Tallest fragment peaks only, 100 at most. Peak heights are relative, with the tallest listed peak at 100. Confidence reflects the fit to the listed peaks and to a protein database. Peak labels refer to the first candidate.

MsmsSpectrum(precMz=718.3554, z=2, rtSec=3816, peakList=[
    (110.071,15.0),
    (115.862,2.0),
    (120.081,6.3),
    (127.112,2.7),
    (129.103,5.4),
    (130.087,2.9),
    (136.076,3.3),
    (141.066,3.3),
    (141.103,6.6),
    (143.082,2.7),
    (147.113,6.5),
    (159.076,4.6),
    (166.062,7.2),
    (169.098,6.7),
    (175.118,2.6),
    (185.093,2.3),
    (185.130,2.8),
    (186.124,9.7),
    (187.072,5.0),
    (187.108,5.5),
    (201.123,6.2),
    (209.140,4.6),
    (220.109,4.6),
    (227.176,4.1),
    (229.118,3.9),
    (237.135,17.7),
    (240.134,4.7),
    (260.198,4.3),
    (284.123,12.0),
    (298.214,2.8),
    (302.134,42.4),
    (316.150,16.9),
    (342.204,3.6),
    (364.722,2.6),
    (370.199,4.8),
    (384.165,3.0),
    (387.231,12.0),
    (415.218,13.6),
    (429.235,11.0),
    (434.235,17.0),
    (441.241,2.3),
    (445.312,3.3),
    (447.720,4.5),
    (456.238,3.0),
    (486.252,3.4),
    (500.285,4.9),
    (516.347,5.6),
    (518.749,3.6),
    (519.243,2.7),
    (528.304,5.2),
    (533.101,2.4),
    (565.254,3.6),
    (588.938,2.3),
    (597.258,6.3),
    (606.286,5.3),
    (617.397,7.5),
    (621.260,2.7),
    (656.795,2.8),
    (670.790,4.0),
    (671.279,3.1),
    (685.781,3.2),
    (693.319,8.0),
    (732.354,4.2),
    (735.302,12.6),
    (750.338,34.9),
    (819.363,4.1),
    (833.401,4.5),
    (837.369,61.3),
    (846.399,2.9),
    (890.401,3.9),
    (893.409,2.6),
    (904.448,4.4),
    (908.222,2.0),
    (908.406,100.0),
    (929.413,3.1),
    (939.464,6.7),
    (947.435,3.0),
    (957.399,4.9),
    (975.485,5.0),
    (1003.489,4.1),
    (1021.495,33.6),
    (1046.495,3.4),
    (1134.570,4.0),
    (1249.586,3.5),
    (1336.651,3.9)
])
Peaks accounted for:
141.066 → int. AS-H2O
159.076 → int. AS
169.098 → b2-H2O
175.118 → y1
185.130 → int. LA
187.108 → b2
201.123 → int. DL-CO
227.176 → int. LL
229.118 → int. DL
284.123 → b3-H2O
298.214 → int. LLA
302.134 → b3
316.150 → int. SDL
342.204 → int. DLL
415.218 → b4
429.235 → int. SDLL
434.235 → y4
528.304 → b5
606.286 → y6
693.319 → y7
750.338 → y8
819.363 → y9-H2O
837.369 → y9
890.401 → y10-H2O
908.406 → y10
1003.489 → y11-H2O
1021.495 → y11
1134.570 → y12
1249.586 → y13
1336.651 → y14
Best match: VSDLLASGSGDSTAR [very high]
Chemical formula: C57H98N18O25
Monoisotopic mass: 1434.6951 Da
Precursor error: +0.8 ppm
Intensity explained: 62%
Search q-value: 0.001
Precursor neutral mass: 1434.696 Da
Termini: one end was not made by the enzyme
Stretches of unproven order: G10-D11, S12-A14

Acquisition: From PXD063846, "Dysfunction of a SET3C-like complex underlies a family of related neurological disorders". Derived from Mus musculus. Sample details: strain: Flp-In T-REx 293; material: cells; genotype: TBLR1 knockout; treatment: bait: wild-type TBLR1-mCherry. Digested with trypsin. How were the ions fragmented? By HCD.